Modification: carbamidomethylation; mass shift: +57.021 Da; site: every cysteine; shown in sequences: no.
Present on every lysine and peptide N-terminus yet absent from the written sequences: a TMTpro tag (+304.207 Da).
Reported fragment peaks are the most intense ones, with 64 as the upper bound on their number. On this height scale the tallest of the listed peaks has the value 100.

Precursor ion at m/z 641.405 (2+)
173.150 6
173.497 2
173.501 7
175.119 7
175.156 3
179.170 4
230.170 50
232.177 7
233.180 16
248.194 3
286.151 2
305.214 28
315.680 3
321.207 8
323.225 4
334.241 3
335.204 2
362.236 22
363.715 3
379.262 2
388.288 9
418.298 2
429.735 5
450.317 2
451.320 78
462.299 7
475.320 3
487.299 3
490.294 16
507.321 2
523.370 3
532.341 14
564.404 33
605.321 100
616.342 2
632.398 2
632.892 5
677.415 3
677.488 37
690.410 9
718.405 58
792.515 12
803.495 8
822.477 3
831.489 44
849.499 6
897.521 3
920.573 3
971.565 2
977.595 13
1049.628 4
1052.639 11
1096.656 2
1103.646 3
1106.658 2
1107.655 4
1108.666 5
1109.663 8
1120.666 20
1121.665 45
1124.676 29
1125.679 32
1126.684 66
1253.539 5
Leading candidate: GGADLLK
P(correct): 0.85
Mods: only the fixed ones
Share of listed intensity explained: 51%
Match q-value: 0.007
From protein: Upstream binding protein 1 (Predicted), isoform CRA_b (Ubp1_predicted, A6I3M8)
Species: Rattus norvegicus
Precursor neutral mass: 1280.795 Da
Order not shown by the fragments: G2-A3
Peaks accounted for: 305.214: whole tag, 334.241: a1, 362.236: b1, 451.320: y1, 462.299: a3, 490.294: b3, 564.404: y2, 605.321: b4, 632.398: precursor-H2O²⁺, 632.892: precursor-NH3²⁺, 677.488: y3, 690.410: a5, 718.405: b5, 792.515: y4, 803.495: a6, 831.489: b6, 920.573: y6

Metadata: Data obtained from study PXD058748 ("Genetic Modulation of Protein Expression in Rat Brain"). Organism(s): Rattus norvegicus. Recorded for this sample: material: whole brain. Enzyme: trypsin. Recorded with HCD fragmentation (instrument: Orbitrap Fusion).